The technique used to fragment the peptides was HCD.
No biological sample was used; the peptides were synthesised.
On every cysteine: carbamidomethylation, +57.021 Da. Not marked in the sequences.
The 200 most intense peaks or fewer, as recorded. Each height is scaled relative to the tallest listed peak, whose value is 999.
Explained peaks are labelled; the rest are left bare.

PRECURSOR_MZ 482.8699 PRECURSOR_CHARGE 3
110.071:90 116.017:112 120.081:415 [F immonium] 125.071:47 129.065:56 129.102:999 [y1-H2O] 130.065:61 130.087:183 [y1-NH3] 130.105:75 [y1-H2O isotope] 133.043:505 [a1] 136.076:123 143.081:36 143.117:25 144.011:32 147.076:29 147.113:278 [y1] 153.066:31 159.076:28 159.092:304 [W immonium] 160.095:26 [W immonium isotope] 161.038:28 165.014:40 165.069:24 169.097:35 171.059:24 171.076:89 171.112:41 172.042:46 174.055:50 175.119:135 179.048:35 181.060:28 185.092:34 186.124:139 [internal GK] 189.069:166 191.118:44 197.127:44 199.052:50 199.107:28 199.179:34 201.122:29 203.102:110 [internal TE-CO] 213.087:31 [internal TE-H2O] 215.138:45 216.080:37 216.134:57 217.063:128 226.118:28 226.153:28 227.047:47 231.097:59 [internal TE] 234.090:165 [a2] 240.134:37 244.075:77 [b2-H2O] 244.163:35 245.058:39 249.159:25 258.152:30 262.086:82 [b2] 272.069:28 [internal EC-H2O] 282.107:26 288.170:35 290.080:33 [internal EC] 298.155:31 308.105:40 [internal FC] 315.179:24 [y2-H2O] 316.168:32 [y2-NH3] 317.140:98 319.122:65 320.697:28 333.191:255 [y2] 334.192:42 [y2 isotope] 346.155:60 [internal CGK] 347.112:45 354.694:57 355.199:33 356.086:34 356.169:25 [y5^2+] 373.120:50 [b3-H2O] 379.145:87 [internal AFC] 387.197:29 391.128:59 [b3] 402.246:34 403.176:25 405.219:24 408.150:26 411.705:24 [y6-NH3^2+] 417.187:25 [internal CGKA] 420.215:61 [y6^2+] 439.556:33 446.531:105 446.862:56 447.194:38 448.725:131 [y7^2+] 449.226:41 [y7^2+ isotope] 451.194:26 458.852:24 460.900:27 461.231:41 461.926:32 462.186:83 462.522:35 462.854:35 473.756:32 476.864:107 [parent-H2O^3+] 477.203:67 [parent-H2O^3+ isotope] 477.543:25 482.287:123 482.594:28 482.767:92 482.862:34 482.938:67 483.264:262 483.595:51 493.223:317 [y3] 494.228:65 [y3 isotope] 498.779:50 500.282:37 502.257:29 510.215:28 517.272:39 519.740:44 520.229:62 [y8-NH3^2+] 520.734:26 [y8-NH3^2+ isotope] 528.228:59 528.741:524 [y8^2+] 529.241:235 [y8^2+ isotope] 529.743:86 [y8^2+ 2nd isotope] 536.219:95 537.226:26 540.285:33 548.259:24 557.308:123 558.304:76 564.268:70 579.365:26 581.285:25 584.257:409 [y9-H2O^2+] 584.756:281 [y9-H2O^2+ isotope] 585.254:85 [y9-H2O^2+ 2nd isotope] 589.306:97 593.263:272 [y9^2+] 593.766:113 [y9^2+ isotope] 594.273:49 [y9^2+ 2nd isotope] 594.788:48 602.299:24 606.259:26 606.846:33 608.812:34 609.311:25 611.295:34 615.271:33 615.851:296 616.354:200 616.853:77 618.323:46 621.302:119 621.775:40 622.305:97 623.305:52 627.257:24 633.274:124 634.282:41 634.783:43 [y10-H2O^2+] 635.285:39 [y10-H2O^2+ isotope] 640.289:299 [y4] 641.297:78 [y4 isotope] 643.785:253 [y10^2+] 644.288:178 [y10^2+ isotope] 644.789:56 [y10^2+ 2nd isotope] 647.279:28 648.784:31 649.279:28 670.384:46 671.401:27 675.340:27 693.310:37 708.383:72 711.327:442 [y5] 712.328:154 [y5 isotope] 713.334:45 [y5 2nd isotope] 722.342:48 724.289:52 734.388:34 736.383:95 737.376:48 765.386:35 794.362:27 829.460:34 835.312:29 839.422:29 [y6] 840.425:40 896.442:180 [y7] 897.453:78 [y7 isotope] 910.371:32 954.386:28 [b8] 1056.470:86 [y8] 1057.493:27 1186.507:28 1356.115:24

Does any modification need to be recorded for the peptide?
No modifications to list.

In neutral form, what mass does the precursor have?
1445.588 Da; that is (m/z − 1.00728) times 3.

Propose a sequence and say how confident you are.
CTECGKAFCWK 99%

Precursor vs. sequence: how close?
Theoretical m/z 482.8703; mass error -0.8 ppm.

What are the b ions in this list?
b2, b3 and b8.

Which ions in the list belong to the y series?
y1, y2, y3, y4, y5, y6, y7, y8, y9 and y10.

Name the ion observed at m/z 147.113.
The signal at m/z 147.113 corresponds to y1, namely the last residue (K), charge 1+.